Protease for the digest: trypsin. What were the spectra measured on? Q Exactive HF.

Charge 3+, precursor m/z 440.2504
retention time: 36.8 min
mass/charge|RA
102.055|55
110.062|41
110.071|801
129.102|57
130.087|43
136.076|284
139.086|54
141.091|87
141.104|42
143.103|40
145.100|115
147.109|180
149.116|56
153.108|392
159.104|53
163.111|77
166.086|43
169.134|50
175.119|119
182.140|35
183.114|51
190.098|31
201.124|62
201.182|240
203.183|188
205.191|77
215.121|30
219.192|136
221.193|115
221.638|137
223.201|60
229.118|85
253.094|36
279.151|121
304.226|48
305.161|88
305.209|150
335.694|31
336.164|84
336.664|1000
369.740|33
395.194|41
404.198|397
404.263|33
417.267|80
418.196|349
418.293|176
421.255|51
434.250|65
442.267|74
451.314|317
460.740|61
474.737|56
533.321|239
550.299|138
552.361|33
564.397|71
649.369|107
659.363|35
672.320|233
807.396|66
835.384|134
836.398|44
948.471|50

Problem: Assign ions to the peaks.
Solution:
| m/z | ion |
|---|---|
| 110.071 | H immonium |
| 533.321 | b2+ |
| 418.293 | b1+ |
| 305.209 | cleaved tag |
| 550.299 | y4+ |
| 175.119 | y1+ |
| 649.369 | y5+ |
| 305.161 | y2-NH3+ |
| 434.250 | p-H2O+++ |
| 102.055 | E immonium |
| 421.255 | y3+ |
| 335.694 | b3++ |

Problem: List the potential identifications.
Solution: [iTRAQ8plex]-LDHVEVFR
Certainty: 0.98

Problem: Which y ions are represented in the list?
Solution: y1, y3, y4 and y5.

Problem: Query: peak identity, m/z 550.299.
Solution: Peak m/z 550.299 -> y4+: the last 4 residues (EVFR), charge 1+.